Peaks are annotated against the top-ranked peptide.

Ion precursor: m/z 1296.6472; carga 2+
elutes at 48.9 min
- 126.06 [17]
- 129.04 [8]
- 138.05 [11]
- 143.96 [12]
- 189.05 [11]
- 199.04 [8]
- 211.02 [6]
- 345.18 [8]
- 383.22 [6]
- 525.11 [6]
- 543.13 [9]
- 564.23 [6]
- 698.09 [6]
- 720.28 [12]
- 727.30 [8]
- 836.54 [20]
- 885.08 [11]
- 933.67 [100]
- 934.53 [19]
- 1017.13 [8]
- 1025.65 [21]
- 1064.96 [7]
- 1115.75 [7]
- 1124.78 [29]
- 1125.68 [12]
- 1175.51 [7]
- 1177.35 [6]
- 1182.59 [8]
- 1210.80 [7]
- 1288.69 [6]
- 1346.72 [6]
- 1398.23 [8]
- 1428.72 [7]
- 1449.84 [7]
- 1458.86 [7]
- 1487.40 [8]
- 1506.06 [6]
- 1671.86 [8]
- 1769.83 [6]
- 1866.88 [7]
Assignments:
  933.67 y20^2
  1124.78 y24^2
  1025.65 y22^2
  836.54 y18^2
  720.28 y8
  885.08 y19^2
  543.13 b6
  345.18 b4
  1671.86 y18
  727.30 b8
  1175.51 y25^2
  1210.80 y26^2
  525.11 b6-H2O
  564.23 y6
  1346.72 a15
Candidate: TAATPTPSPPPPGTTQDALAGVGSTGSR
Assignment confidence: 0.90
PTMs: none
Elemental formula: C109H178N32O41
Precursor mass error: -1.1 ppm
Matched intensity: 54%
Bond coverage: 9 of 27
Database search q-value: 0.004
Source protein: Multiple C2 and transmembrane domain-containing protein 1 (Mctp1, E9PV86)
Protein positions: 49-76
Species: Mus musculus
Residues the ladder does not order: T1-A2, P5-T6, P7-S8, P11-A20, G21-V22, G23-R28

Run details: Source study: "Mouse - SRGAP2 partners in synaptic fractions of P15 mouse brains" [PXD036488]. Material from Mus musculus was analysed. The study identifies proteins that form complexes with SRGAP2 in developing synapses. Sample conditions: strain: Swiss; material: brain synaptic membrane fraction; time: postnatal day 15; extract: co-immunoprecipitation, on-bead tryptic digest. Digestion was done with trypsin. The measurements used Orbitrap Fusion as the mass spectrometer and HCD for fragmentation. Fragment masses are of low resolution, good to about 0.5 m/z.